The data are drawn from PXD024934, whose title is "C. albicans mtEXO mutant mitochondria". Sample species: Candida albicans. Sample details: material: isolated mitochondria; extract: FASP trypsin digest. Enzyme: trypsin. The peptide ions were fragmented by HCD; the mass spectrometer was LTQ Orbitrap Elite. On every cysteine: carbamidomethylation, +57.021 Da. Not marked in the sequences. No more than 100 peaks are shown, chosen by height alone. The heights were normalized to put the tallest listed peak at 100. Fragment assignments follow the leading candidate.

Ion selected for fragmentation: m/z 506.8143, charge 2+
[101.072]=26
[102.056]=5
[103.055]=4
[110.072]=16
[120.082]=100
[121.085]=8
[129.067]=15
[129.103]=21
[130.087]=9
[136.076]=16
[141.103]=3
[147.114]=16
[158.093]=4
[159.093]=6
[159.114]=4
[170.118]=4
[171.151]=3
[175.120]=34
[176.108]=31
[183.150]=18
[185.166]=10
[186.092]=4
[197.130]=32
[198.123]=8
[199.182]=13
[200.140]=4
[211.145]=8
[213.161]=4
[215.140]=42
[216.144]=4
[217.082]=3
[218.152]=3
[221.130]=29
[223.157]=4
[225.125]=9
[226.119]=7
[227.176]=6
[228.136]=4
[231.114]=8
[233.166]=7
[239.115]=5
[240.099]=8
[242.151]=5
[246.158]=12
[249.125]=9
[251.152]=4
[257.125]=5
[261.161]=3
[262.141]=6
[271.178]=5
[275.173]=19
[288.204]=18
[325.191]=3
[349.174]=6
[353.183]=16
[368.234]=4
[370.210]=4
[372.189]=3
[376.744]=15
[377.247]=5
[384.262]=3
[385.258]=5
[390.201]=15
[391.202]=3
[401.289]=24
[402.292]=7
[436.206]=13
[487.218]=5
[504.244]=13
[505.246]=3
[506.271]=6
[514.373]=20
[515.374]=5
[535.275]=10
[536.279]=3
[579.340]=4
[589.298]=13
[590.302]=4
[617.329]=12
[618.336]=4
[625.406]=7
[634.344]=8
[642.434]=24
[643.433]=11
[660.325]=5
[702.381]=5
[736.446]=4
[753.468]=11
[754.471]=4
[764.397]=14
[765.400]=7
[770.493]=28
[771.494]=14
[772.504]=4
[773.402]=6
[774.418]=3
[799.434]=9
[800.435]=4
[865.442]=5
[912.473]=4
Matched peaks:
y1 175.120
y2 288.204
y3 401.289
y4 514.373
y5 642.434
y6 770.493
y1-17 158.093
y2-17 271.178
y3-17 384.262
y5-17 625.406
y6-17 753.468
b2-18 225.125
b3-18 353.183
a1 102.056
a2 215.140
internal IQQ 370.210
imm. Q 101.072
a2 M+1 216.144
y3 M+1 402.292
y4 M+1 515.374
y5 M+1 643.433
y6-17 M+1 754.471
y6 M+1 771.494
y6 M+2 772.504
Proposed peptides: {"EIQQILLR": 0.65, "ELQQLLLR": 0.35}
Leucine and isoleucine cannot be told apart here.
Likely also present: SDDKTLLIVVSSDK (3+), giving y1 147.114, y2 262.141, y3 349.174, y4 436.206, y5 535.275, y6 634.344, b6 660.325